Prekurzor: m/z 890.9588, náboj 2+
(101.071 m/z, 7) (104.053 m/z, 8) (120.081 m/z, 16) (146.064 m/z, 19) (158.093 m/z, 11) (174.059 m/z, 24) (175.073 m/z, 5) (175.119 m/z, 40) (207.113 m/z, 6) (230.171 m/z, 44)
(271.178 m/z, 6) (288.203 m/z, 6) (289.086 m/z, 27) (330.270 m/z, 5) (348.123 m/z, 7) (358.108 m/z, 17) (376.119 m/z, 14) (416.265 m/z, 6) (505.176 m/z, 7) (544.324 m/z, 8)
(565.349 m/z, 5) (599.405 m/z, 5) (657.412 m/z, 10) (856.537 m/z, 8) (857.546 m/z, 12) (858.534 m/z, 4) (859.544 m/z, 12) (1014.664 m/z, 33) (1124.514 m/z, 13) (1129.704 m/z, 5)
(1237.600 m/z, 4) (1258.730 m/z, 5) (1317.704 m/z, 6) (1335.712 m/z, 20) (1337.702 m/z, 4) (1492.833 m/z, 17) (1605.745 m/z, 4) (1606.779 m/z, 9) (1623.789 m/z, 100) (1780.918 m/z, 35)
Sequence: [Acetyl]-MDSFEDK[TMT6plex]LQQLR - 0.99
PTMs: acetylation on the N-terminus and a TMT 6/10/11-plex tag on K7 | Calculated mass: 1779.9028 Da | Precursor mass error: +0.1 ppm | Intensity explained: 66% | Backbone bonds with an ion: 11 of 11 | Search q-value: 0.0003 | From protein: Aldehyde dehydrogenase family 3 member B1 (Aldh3b1, Q80VQ0) | Residues the ladder does not order: none
What each peak is: 230.171 tag ion, 175.119 y1, 1780.918 precursor, 1014.664 y6, 289.086 b2, 174.059 b1, 146.064 a1, 1492.833 y10, 358.108 b3-H2O, 120.081 imm F, 376.119 b3, 1124.514 b7, 158.093 y1-NH3, 657.412 y5, 544.324 y4, 104.053 imm M, 101.071 imm Q, 505.176 b4-H2O, 348.123 a3, 288.203 y2, 416.265 y3, 271.178 y2-NH3, 1258.730 y8, 565.349 y7++, 599.405 internal-K[TMT6plex]LQ, 1237.600 b8

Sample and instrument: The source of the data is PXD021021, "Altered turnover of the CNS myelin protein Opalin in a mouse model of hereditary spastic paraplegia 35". The analysed material came from Mus musculus. Sample conditions: material: brain myelin; mixed conditions: wild type and FA2H knockout at 6, 13 and 17 months. Digest: trypsin. Tandem mass spectra were obtained on LTQ Orbitrap Velos. Note that fragments of known charge are reported as if singly charged.